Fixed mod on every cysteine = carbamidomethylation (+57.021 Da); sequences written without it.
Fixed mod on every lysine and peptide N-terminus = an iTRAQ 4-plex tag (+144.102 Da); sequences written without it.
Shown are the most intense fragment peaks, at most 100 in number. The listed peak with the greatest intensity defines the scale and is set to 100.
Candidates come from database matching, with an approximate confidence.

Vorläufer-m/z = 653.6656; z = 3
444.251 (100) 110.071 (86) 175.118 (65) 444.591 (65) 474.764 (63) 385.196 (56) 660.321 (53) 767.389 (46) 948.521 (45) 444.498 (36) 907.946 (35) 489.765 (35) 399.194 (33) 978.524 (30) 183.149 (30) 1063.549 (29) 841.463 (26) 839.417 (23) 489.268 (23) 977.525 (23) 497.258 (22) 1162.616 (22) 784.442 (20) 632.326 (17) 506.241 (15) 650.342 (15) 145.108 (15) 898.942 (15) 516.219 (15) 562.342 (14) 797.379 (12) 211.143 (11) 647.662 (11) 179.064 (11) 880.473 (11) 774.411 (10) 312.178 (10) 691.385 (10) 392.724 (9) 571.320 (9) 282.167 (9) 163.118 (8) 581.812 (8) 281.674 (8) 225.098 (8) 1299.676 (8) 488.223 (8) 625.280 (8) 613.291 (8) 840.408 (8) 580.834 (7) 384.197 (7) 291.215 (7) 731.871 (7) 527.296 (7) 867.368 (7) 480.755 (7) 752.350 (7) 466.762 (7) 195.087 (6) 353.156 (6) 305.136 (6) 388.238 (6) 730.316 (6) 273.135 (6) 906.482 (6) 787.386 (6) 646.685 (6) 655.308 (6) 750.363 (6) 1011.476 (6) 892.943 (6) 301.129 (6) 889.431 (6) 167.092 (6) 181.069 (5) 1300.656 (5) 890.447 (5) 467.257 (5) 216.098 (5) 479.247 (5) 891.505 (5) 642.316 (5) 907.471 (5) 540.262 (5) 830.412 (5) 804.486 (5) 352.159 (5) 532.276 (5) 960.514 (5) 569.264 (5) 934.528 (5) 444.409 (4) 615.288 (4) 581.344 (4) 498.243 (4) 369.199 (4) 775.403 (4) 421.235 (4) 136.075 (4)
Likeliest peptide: HSQYHVDGSLEKDR 0.99
Chemical formula: C78[13C]6H131N25[15N]2O27
Bonds covered: 11 of 13
Protein match: Serine/threonine-protein phosphatase PGAM5, mitochondrial (PGAM5, Q96HS1)
Protein's organism: Homo sapiens
Measured neutral mass: 1957.975 Da
Stretches of unproven order: S9-L10, K12-D13
Peaks accounted for:
110.071,immonium H
136.075,immonium Y
145.108,whole tag
175.118,y1
216.098,internal SQ
273.135,internal YH-CO
281.674,y3^2
282.167,b1
301.129,internal YH
352.159,internal HVD
369.199,b2
399.194,b5^2
474.764,y7^2
479.247,b3-H2O
497.258,b3
506.241,b7^2
516.219,internal SQYH
532.276,y8^2
562.342,y3
569.264,b9-H2O^2
581.812,y9^2
632.326,a4
642.316,b4-H2O
647.662,precursor-H2O^3
650.342,y10^2
660.321,b4
691.385,y4
731.871,y11^2
787.386,y12-NH3^2
797.379,b5
830.412,y13-H2O^2
839.417,y13^2
891.505,y6
892.943,b13^2
948.521,y7
1011.476,b7
1063.549,y8
1162.616,y9
1299.676,y10

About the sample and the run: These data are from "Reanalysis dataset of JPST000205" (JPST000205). Sample species: Homo sapiens. Recorded for this sample: strain: HCT116; material: cells; health: colorectal cancer; itraq mix: metastatic clone (116, 117) vs non-metastatic parent clone (114, 115). Digestion was done with trypsin. Which instrument? LTQ Orbitrap Velos.